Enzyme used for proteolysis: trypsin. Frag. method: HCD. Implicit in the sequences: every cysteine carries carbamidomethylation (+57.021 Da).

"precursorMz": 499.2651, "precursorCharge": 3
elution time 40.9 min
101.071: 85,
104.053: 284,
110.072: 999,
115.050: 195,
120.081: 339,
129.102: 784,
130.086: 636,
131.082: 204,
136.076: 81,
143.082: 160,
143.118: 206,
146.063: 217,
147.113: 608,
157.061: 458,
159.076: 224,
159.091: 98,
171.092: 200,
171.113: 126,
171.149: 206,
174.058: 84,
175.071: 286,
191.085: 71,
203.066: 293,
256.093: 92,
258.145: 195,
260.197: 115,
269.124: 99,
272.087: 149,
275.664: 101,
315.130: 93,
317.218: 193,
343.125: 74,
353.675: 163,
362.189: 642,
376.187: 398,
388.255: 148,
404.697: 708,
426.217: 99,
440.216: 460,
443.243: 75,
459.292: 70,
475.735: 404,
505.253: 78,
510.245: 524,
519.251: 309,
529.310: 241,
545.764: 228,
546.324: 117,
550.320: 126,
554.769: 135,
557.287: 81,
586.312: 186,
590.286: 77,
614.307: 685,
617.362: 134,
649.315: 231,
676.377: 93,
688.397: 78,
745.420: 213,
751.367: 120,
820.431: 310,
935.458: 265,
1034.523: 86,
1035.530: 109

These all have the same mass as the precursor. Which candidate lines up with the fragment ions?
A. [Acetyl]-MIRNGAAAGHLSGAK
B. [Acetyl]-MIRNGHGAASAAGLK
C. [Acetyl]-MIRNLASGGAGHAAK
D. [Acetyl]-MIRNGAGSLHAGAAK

B, [Acetyl]-MIRNGHGAASAAGLK.

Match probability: 99%
Fragment ions: 104.05 [immonium M], 110.07 [immonium H], 129.10 [y1-H2O], 130.09 [y1-NH3], 131.08 [AS-CO internal], 143.08 [AA internal], 143.12 [GL-CO internal], 146.06 [a1], 147.11 [y1], 159.08 [AS internal], 171.11 [GL internal], 174.06 [b1], 260.20 [y2], 317.22 [y3], 376.19 [b6²⁺], 388.26 [y4], 404.70 [b7²⁺], 426.22 [b3-NH3], 440.22 [b8²⁺], 443.24 [b3], 459.29 [y5], 475.74 [b9²⁺], 510.25 [b10-H2O²⁺], 519.25 [b10²⁺], 545.76 [b11-H2O²⁺], 546.32 [y6], 554.77 [b11²⁺], 557.29 [b4], 586.31 [a5], 590.29 [b12²⁺], 614.31 [b5], 617.36 [y7], 688.40 [y8], 745.42 [y9], 751.37 [b6], 1035.53 [y12-H2O]